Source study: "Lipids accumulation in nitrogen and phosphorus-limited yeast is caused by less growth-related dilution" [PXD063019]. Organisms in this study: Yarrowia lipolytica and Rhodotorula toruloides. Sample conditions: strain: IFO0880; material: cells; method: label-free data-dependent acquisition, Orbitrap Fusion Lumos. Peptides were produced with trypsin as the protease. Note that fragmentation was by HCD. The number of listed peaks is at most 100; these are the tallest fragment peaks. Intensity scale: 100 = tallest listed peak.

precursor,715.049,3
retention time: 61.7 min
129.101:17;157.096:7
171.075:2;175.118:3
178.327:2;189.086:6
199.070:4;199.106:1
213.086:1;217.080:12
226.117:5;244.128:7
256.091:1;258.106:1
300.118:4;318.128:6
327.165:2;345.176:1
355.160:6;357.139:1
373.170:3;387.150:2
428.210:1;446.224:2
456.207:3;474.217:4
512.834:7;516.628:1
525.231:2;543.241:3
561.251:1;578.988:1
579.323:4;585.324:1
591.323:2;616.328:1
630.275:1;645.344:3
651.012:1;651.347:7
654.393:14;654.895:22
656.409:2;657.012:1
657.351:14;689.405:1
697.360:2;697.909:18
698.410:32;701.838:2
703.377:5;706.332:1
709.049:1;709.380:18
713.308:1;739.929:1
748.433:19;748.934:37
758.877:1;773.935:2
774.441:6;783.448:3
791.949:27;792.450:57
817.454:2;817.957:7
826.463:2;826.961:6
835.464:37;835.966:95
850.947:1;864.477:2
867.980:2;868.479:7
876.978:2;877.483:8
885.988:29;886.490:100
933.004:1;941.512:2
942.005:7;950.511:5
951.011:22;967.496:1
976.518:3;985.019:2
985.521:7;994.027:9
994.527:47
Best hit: GVSETSSTSPADIVRPSLLAR - 0.99
Modified residues: none
Share of listed intensity explained: 36%
Bonds covered: 11 of 20
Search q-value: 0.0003
Precursor neutral mass: 2142.125 Da
Residues whose order the peaks leave open: G1-V2, P10-D12, I13-R15, P16-A20
Assigned peaks: 129.101 a2, 157.096 b2, 175.118 y1, 226.117 b3-H2O, 244.128 b3, 300.118 internal SET-H2O, 318.128 internal SET, 345.176 a4, 355.160 b4-H2O, 373.170 b4, 446.224 a5, 456.207 b5-H2O, 474.217 b5, 512.834 y9²⁺, 543.241 b6-H2O, 561.251 b6, 630.275 b7-H2O, 654.393 y12²⁺, 654.895 y12²⁺ M+1, 656.409 y6, 697.909 y13²⁺, 709.049 parent-H2O³⁺, 709.380 parent-NH3³⁺, 748.433 y14²⁺, 791.949 y15²⁺, 826.463 y16-H2O²⁺, 835.464 y16²⁺, 876.978 y17-H2O²⁺, 877.483 y17-NH3²⁺, 885.988 y17²⁺, 941.512 y18-H2O²⁺, 950.511 y18²⁺, 985.019 b20²⁺, 985.521 y19-NH3²⁺, 994.027 y19²⁺